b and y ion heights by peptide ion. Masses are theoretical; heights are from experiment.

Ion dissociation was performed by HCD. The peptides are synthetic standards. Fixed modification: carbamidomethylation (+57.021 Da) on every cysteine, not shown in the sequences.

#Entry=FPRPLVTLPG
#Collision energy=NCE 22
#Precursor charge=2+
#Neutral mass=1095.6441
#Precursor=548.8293
173.092/100% y2
286.176/4% y3
406.245/6% b7^2
462.787/10% b8^2
511.313/2% b9^2
710.435/3% b6
811.482/9% b7
924.567/67% b8

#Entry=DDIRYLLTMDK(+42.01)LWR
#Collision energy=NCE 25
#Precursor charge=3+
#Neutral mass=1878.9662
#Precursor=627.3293
175.119/25% y1
231.061/2% b2
322.698/5% y4^2
361.198/50% y2
380.211/13% y5^2
388.701/14% b6^2
445.243/12% b7^2
445.731/33% y6^2
474.282/36% y3
495.766/30% b8^2
496.255/35% y7^2
500.246/4% b4
552.797/2% y8^2
644.388/30% y4
663.310/14% b5
703.853/12% b11^2
759.415/100% y5
768.921/8% y11^2
776.394/63% b6
825.463/8% y12^2
853.435/5% b13^2
889.478/74% b7
890.455/79% y6
990.525/48% b8
991.503/72% y7
1104.587/11% y8
1121.566/10% b9
1236.593/5% b10
1406.698/5% b11
1519.782/4% b12

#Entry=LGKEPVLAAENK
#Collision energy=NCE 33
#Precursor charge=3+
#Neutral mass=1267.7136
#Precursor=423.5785
147.113/14% y1
171.113/5% b2
214.629/1% b4^2
231.121/1% y4^2
261.156/85% y2
263.155/15% b5^2
266.640/3% y5^2
312.689/3% b6^2
323.182/3% y6^2
390.198/23% y3
421.243/4% y8^2
428.250/43% b4
461.235/68% y4
525.303/27% b5
532.273/100% y5
624.372/49% b6
645.357/41% y6
737.456/5% b7
744.425/2% y7
841.478/9% y8
970.520/1% y9

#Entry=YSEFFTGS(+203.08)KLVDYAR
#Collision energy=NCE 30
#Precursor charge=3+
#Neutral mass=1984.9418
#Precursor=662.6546
175.119/12% y1
246.156/3% y2
251.103/24% b2
380.145/21% b3
409.219/48% y3
524.246/13% y4
527.214/17% b4
623.315/13% y5
736.399/21% y6
864.494/13% y7
868.430/100% y13^2
1211.627/19% y9